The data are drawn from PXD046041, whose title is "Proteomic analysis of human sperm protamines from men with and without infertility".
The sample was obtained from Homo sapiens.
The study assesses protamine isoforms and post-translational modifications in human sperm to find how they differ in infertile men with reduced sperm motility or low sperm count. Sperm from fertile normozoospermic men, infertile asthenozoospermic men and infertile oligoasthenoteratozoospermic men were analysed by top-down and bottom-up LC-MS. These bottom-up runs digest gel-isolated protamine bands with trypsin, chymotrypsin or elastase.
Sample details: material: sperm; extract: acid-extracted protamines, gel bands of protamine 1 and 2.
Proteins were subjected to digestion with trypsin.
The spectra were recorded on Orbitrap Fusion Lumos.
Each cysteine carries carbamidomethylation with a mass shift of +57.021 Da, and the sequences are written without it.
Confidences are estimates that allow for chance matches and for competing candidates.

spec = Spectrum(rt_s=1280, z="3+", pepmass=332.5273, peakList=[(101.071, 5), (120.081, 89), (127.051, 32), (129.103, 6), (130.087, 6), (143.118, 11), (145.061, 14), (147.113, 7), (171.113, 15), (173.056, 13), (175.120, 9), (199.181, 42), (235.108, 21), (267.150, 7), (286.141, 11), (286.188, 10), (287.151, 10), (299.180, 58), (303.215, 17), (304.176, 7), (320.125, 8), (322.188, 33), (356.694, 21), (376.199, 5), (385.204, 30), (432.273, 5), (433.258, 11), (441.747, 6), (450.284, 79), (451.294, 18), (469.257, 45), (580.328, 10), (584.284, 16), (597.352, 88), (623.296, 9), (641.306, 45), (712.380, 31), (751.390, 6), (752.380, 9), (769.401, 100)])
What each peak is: [(147.11, "y1 +K"), (303.22, "y2 +R"), (450.28, "y3 +F"), (597.35, "y4 +F"), (299.18, "y4(2+)"), (712.38, "y5 +D"), (356.69, "y5(2+)"), (769.40, "y6 +G"), (385.20, "y6(2+)"), (441.75, "y7(2+) +L"), (129.10, "y1-H2O"), (130.09, "y1-NH3"), (286.19, "y2-NH3"), (432.27, "y3-H2O"), (433.26, "y3-NH3"), (580.33, "y4-NH3"), (751.39, "y6-H2O"), (752.38, "y6-NH3"), (376.20, "y6-H2O(2+)"), (199.18, "a2"), (143.12, "internal-LG-CO"), (145.06, "internal-GD-CO"), (171.11, "internal-LG"), (173.06, "internal-GD"), (286.14, "internal-LGD"), (304.18, "internal-FR"), (320.13, "internal-GDF"), (120.08, "F immonium")]
Interpretation: LLGDFFRK
Certainty: 99%
PTMs: none; Calculated mass: 994.5600 Da; Precursor error: +0.1 ppm; Intensity explained: 74%; Protein's organism: Homo sapiens; Stretches of unproven order: none